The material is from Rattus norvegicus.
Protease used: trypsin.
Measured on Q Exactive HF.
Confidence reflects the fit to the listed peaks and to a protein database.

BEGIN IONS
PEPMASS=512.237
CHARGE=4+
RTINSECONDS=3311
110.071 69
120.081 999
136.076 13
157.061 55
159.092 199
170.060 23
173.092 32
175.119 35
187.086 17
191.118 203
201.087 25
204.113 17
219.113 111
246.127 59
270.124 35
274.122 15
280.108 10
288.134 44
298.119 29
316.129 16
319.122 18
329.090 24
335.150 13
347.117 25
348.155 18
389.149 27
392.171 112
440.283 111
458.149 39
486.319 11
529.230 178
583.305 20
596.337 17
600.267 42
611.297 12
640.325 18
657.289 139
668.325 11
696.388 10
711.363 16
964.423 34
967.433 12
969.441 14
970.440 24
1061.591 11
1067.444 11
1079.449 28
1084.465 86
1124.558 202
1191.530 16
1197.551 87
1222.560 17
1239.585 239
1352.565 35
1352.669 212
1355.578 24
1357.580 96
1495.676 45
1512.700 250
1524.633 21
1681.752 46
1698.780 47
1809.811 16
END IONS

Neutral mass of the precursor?
It comes to 2044.919 Da, via (m/z − 1.00728) × 4.

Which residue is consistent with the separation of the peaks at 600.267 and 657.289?
The residue mass of glycine (G) is 57.021, which matches the gap of 57.022.

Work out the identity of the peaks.
y1 +R (175.119) | y2 +C[Carbamidomethyl] (335.150) | y3 +G (392.171) | y4 +H (529.230) | y5 +A (600.267) | y6 +G (657.289) | y7^3 +Y (274.122) | AE-CO internal (173.092) | AE internal (201.087) | EW-CO internal (288.134) | EW-H2O internal (298.119) | EW internal (316.129) | WC[Carbamidomethyl]-CO internal (319.122) | WC[Carbamidomethyl] internal (347.117) | C[Carbamidomethyl]LD internal (389.149) | imm. H (110.071) | imm. F (120.081) | imm. Y (136.076) | imm. W (159.092)

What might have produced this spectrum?
[TMTpro]-FAEWC[Carbamidomethyl]LDYGAHGC[Carbamidomethyl]R [99%]

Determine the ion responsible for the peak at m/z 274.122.
The ion y7^3 gives the peak at m/z 274.122; it corresponds to the last 7 residues (YGAHGCR), charge 3+.